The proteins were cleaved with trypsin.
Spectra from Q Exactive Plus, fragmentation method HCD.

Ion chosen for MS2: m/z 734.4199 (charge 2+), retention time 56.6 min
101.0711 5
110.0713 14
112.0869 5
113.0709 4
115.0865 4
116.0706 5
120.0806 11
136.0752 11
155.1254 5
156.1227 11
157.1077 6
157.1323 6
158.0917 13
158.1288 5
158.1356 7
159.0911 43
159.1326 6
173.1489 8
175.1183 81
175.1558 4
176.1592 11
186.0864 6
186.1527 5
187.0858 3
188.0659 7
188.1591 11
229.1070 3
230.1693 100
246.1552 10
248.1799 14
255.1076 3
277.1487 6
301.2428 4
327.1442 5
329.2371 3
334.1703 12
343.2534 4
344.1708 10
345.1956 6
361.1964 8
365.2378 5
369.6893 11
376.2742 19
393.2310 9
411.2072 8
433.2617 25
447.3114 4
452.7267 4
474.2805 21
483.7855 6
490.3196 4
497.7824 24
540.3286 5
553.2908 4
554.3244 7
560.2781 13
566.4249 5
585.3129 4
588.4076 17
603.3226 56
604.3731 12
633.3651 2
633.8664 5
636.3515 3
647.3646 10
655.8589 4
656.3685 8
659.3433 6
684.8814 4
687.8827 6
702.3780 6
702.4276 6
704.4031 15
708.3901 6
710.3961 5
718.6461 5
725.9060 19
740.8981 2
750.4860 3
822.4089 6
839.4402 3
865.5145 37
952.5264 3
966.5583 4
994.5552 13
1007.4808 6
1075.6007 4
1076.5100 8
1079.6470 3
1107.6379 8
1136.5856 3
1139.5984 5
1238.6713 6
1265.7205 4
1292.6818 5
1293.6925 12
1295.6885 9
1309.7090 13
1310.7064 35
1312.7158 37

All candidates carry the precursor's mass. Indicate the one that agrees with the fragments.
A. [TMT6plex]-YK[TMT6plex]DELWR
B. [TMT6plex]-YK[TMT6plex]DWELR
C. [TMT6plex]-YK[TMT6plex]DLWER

A, sequence [TMT6plex]-YK[TMT6plex]DELWR. Matched b and y fragment ions: 13 for A, 7 for B and 7 for C.

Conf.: 99%
Assignments:
175.12: y1
361.20: y2
474.28: y3
603.32: y4
1075.60: y6
393.23: b1
750.49: b2
865.51: b3
994.56: b4
497.78: b4++
1107.64: b5
554.32: b5++
647.36: b6++
157.11: y1-H2O
158.09: y1-NH3
344.17: y2-NH3
585.31: y4-H2O
365.24: a1
966.56: a4
1079.65: a5
725.91: p-NH3++
112.09: immonium R-NH3
136.08: immonium Y
159.09: immonium W
230.17: tag ion